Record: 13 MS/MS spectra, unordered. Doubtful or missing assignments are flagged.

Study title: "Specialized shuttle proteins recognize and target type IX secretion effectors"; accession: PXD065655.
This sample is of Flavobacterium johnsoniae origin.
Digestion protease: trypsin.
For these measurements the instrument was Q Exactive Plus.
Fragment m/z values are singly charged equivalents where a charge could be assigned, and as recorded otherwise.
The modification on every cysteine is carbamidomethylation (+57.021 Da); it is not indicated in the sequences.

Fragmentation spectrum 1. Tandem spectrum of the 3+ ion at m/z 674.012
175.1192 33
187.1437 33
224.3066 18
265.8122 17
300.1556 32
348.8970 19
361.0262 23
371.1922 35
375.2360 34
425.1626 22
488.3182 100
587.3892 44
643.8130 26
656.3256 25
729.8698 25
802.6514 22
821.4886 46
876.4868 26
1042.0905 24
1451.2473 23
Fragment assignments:
175.1192 → y_1
375.2360 → y_3
488.3182 → y_4
587.3892 → y_5
821.4886 → y_7
300.1556 → b_3
371.1922 → b_4
656.3256 → b_7
Best hit: EGIAIGDPTEDTFSVIVTR - fairly confident
Formula: C88H142N22O32; Cleavages seen: 8 of 18; Neutral mass: 2019.014 Da; Stretches of unproven order: E1-I3, I5-D7, P8-T12, F13-S14, V17-T18

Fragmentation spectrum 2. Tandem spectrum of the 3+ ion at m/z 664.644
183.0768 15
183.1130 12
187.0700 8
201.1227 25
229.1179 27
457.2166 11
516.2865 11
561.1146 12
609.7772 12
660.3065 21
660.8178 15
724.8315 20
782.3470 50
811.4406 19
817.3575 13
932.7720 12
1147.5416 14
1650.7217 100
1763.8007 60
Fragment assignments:
516.2865 → y_4
1147.5416 → y_10
609.7772 → y_11²⁺
660.3065 → y_12²⁺
724.8315 → y_13²⁺
782.3470 → y_14²⁺
1650.7217 → y_15
1763.8007 → y_16
229.1179 → b_2
817.3575 → y_15-NH3²⁺
201.1227 → a_2
Best hit: LDLSDETASDGDKEQNVR - fairly confident
Formula: C79H130N24O36; Cleavages seen: 8 of 17; Protein match: Protein disulfide-isomerase (SAMN05444388_101518, A0A1M5GQA5); Organism: Flavobacterium johnsoniae; Neutral mass: 1990.910 Da; Stretches of unproven order: L1-D2, S9-E14, Q15-R18

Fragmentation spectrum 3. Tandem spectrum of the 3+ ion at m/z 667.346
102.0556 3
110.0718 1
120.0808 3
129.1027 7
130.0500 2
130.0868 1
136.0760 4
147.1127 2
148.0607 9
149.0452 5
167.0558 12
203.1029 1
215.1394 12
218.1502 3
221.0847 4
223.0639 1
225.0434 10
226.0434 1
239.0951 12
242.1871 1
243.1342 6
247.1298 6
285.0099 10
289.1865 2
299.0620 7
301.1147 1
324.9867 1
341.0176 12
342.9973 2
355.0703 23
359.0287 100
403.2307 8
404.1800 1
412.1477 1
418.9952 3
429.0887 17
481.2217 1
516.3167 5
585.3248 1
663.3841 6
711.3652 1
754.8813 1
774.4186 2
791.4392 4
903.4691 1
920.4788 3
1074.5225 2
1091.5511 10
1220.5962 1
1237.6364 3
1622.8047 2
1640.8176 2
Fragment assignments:
148.0607 → y_1
247.1298 → y_2
242.1871 → b_2
585.3248 → b_5
1237.6364 → b_10
1640.8176 → b_14
130.0500 → y_1-H2O
711.3652 → b_12-H2O²⁺
754.8813 → b_13-H2O²⁺
1622.8047 → b_14-H2O
102.0556 → E immonium
120.0808 → F immonium
136.0760 → Y immonium
Best hit: KIEVDKDFYVTTSNIVE - fairly confident
Formula: C90H142N20O31; Cleavages seen: 6 of 16; Neutral mass: 1999.016 Da; Stretches of unproven order: K1-I2, E3-D5, K6-V10, T11-N14

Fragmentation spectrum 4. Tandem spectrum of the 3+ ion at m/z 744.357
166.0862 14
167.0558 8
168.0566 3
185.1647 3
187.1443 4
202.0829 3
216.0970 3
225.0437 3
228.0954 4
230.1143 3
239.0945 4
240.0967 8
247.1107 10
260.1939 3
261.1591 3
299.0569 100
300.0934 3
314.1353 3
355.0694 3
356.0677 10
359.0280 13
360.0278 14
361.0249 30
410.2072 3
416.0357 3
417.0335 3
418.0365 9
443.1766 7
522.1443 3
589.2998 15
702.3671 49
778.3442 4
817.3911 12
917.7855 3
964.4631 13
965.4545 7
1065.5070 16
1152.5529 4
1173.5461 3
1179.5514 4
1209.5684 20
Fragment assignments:
260.1939 → y_2
702.3671 → y_6
817.3911 → y_7
964.4631 → y_8
1065.5070 → y_9
1152.5529 → y_10
1209.5684 → y_11
247.1107 → b_2
589.2998 → b_5
216.0970 → AGS internal
314.1353 → PES internal
443.1766 → PESE internal
Best hit: VM(ox)TQIFTNAGSTFDPESELK - fairly confident
Formula: C97H151N23O35S; Cleavages seen: 9 of 19; Protein match: Subtilase family protein (SAMN05444388_101751, A0A1M5H8U8); Organism: Flavobacterium johnsoniae; Neutral mass: 2230.049 Da; Stretches of unproven order: V1-M2, T3-I5, F6-A9, P15-E18, L19-K20

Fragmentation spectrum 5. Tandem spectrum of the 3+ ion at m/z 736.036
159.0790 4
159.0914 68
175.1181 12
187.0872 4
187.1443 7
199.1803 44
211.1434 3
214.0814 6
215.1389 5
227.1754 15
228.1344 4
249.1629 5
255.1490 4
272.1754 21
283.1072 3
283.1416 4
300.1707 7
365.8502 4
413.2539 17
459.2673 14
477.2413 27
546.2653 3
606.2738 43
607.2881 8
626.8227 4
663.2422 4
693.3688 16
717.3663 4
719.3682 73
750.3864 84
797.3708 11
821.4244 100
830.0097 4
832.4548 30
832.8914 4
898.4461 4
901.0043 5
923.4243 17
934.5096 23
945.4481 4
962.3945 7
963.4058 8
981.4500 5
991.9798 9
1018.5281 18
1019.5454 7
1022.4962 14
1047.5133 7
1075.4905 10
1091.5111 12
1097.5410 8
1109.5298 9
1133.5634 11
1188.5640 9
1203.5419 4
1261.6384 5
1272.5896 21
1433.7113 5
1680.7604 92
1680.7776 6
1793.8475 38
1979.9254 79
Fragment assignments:
175.1181 → y_1
477.2413 → y_4
606.2738 → y_5
719.3682 → y_6
832.4548 → y_7
1018.5281 → y_8
1133.5634 → y_9
1261.6384 → y_10
1433.7113 → y_12
797.3708 → y_13²⁺
1680.7604 → y_14
1793.8475 → y_15
1979.9254 → y_16
227.1754 → b_2
413.2539 → b_3
945.4481 → b_8
1188.5640 → b_10
981.4500 → y_16-H2O²⁺
199.1803 → a_2
272.1754 → LW-CO internal
300.1707 → LW internal
159.0914 → W immonium
Best hit: LLWISCGDKDWLIENSTR - confident
Formula: C98H152N26O30S; Cleavages seen: 13 of 17; Protein match: Enterochelin esterase (SAMN05444388_11735, A0A1M5VFJ6); Organism: Flavobacterium johnsoniae; Neutral mass: 2205.086 Da; Stretches of unproven order: G7-D8, N15-T17

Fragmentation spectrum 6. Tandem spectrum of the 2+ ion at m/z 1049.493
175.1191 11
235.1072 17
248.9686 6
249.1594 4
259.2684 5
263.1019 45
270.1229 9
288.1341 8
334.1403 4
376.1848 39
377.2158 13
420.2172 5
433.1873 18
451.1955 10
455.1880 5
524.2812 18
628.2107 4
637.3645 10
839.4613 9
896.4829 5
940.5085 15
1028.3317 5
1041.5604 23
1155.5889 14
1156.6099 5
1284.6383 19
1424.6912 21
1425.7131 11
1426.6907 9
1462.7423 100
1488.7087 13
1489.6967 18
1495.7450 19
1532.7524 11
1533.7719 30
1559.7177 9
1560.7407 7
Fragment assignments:
175.1191 → y_1
377.2158 → y_3
524.2812 → y_4
637.3645 → y_5
839.4613 → y_7
940.5085 → y_8
1041.5604 → y_9
1155.5889 → y_10
1284.6383 → y_11
1488.7087 → y_13
1559.7177 → y_14
263.1019 → b_2
376.1848 → b_3
1424.6912 → y_13-CH4SO
235.1072 → a_2
Best hit: DFLYAGM(ox)ENTTTTLFTTR - confident
Formula: C92H140N22O32S; Cleavages seen: 13 of 17; Neutral mass: 2096.971 Da; Stretches of unproven order: D1-F2, G6-M7

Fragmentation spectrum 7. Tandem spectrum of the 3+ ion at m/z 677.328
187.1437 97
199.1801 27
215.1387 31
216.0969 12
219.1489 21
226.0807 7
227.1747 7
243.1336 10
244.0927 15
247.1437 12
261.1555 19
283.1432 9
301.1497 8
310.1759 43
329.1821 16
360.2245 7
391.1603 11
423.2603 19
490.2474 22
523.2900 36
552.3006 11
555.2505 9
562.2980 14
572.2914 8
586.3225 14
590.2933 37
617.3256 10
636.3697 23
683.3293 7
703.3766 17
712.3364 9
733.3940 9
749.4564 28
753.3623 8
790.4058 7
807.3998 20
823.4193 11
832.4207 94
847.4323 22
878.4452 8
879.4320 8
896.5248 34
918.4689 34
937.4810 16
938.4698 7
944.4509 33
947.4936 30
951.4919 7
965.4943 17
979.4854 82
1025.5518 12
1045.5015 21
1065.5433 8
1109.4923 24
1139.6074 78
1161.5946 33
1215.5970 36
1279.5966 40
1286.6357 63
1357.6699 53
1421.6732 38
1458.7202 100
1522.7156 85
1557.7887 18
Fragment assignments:
261.1555 → y_2
937.4810 → y_7
1279.5966 → b_11
733.3940 → y_6-H2O
Best hit: GEKGPLSM(ox)NYWVLDYNK - tentative
Neutral mass: 2028.962 Da

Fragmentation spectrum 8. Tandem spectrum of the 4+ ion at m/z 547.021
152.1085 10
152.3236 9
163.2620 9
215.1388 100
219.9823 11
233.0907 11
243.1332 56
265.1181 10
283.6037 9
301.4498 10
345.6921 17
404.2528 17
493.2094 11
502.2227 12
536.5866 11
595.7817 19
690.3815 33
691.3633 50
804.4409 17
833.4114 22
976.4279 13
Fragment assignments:
690.3815 → y_6
345.6921 → y_6²⁺
833.4114 → y_15²⁺
502.2227 → b_4-H2O
Best hit: QEVYWSNPSYVAAGLMLEK - tentative
Neutral mass: 2184.055 Da

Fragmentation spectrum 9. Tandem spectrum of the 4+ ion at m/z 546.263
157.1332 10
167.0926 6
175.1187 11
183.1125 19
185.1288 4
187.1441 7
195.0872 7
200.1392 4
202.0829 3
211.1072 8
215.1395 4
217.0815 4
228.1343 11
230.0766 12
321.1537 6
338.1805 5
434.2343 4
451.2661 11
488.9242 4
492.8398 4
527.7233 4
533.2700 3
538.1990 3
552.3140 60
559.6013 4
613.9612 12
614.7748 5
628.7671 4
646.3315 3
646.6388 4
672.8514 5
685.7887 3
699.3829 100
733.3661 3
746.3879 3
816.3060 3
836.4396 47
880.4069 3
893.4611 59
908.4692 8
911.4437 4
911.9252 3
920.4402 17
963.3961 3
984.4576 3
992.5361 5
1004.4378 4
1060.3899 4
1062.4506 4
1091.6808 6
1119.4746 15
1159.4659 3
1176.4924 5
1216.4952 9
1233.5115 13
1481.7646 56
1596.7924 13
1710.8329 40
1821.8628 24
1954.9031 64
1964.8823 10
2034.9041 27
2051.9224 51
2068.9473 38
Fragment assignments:
175.1187 → y_1
338.1805 → y_2
451.2661 → y_3
552.3140 → y_4
699.3829 → y_5
836.4396 → y_6
893.4611 → y_7
992.5361 → y_8
1481.7646 → y_12
1596.7924 → y_13
1710.8329 → y_14
920.4402 → y_15²⁺
613.9612 → y_15³⁺
1954.9031 → y_16
2068.9473 → y_17
228.1343 → b_2
321.1537 → y_2-NH3
1821.8628 → y_15-H2O
911.4437 → y_15-H2O²⁺
911.9252 → y_15-NH3²⁺
2051.9224 → y_17-NH3
211.1072 → b_2-NH3
200.1392 → a_2
167.0926 → GH-CO internal
187.1441 → TL-CO internal
195.0872 → GH internal
202.0829 → ND-CO internal
215.1395 → TL internal
230.0766 → ND internal
Best hit: LNDENDGREFVGHFTLYR - confident
Formula: C96H140N28O31; Cleavages seen: 14 of 17; Neutral mass: 2181.023 Da; Stretches of unproven order: G7-F10

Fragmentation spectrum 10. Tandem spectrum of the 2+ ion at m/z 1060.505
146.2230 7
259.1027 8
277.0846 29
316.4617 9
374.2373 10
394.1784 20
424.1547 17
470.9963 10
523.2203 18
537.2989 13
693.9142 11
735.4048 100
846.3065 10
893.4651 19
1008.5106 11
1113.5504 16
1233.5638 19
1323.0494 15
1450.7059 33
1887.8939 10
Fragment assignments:
374.2373 → y_3
537.2989 → y_4
735.4048 → y_6
893.4651 → y_8
1008.5106 → y_9
1450.7059 → y_13
394.1784 → b_3
523.2203 → b_4
1233.5638 → y_11-NH3
277.0846 → M(ox)E internal
424.1547 → M(ox)EF internal
Best hit: FVM(ox)EFSLQNDGTPTYNLK - fairly confident
Formula: C95H142N22O31S; Cleavages seen: 8 of 17; Neutral mass: 2118.995 Da; Stretches of unproven order: F1-M3, S6-N9, G11-T12, P13-T14, N16-K18

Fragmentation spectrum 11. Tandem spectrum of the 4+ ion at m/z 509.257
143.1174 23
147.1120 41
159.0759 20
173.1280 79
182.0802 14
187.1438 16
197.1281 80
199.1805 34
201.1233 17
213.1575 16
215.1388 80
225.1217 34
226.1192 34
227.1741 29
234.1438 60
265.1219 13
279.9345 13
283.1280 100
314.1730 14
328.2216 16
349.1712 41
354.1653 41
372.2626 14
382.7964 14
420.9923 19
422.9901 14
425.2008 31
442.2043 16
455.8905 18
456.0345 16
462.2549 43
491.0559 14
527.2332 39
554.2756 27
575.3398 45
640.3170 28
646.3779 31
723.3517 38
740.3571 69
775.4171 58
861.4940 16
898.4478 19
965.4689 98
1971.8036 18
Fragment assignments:
554.2756 → y_4
740.3571 → y_5
965.4689 → y_7
527.2332 → b_4
640.3170 → b_5
723.3517 → b_6-H2O
Best hit: HNFQLTVTGAPQWHNQR - fairly confident
Formula: C90H132N30O25; Cleavages seen: 5 of 16; Protein match: TonB-dependent Receptor Plug Domain (SAMN05444388_10978, A0A1M5S0F2); Organism: Flavobacterium johnsoniae; Neutral mass: 2032.999 Da; Stretches of unproven order: H1-Q4, T6-A10, P11-Q12, H14-R17

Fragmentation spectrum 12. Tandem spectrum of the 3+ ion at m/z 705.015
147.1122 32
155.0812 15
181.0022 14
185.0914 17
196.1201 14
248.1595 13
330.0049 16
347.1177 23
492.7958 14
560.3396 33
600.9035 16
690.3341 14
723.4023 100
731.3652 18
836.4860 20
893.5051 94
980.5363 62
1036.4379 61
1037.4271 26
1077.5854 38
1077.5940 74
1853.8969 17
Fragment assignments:
147.1122 → y_1
248.1595 → y_2
560.3396 → y_5
723.4023 → y_6
836.4860 → y_7
893.5051 → y_8
980.5363 → y_9
1077.5940 → y_10
155.0812 → b_2
690.3341 → b_7
1036.4379 → b_11
185.0914 → PS internal
347.1177 → SSGD internal
Best hit: GPAGFM(ox)LSSGDPSGLYNVVTK - confident
Formula: C93H145N23O31S; Cleavages seen: 10 of 20; Neutral mass: 2112.023 Da; Stretches of unproven order: G1-P2, A3-L7, S8-D11, N17-V19

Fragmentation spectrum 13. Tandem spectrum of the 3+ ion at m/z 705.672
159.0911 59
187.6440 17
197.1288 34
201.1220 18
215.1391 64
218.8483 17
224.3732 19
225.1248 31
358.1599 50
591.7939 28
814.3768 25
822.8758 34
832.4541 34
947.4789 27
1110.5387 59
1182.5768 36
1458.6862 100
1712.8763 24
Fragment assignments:
832.4541 → y_7
947.4789 → y_8
1110.5387 → y_9
1458.6862 → y_13
822.8758 → y_14²⁺
358.1599 → b_3
814.3768 → b_14²⁺
225.1248 → b_2-H2O
215.1391 → a_2
159.0911 → W immonium
Best hit: ELDLWGGYAYDESKDVVR - fairly confident
Formula: C95H139N23O32; Cleavages seen: 7 of 17; Neutral mass: 2113.994 Da; Stretches of unproven order: E1-D3, G6-A9, E12-K14, D15-R18